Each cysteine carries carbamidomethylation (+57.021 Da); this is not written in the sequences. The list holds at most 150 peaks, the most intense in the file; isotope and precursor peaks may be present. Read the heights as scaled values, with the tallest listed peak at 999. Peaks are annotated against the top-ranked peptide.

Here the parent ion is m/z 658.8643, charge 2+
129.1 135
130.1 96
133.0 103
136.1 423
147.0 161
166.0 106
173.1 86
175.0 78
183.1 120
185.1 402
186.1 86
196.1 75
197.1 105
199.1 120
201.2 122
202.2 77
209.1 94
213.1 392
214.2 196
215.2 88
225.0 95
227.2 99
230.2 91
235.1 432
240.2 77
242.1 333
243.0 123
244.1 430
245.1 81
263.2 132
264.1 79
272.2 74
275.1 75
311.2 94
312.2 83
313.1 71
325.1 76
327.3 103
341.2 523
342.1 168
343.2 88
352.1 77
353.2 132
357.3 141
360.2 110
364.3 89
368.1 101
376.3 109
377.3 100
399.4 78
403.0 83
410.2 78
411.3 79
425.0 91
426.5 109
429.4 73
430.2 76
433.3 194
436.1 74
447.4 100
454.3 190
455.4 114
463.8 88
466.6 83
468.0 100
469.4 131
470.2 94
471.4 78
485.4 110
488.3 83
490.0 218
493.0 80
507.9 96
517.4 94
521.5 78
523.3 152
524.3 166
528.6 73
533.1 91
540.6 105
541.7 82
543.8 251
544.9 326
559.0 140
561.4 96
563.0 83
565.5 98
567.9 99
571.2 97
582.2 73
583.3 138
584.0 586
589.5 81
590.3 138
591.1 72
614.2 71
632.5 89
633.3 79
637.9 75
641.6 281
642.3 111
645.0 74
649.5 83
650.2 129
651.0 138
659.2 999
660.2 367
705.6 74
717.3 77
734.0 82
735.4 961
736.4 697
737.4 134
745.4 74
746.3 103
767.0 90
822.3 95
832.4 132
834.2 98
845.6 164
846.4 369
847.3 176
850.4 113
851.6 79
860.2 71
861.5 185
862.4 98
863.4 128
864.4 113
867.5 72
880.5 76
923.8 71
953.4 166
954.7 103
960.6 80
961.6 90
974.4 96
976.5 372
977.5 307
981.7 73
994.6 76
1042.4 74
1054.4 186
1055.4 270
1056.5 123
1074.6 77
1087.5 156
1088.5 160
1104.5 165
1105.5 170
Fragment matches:
y1: 147.0
y3: 360.2
y4: 523.3
y6: 735.4
y7: 863.4
y8: 976.5
y9: 1104.5
b2: 213.1
b3: 341.2
b4: 454.3
y1-H2O: 129.1
y6-H2O: 717.3
y7-NH3: 846.4
y9-NH3: 1087.5
a2: 185.1
immonium Y: 136.1
y7-NH3 13C: 847.3
First choice: VLQLQPDYNVK
Probability correct: 0.99
Modifications: none
Monoisotopic mass: 1315.7136 Da
Intensity explained: 22%
Order taken from the database: V1-L2, P6-D7, N9-V10

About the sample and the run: Protease for the digest: trypsin. Instrument: Orbitrap Fusion (fragmentation by HCD). MS2 resolution: low (0.5 m/z tolerance).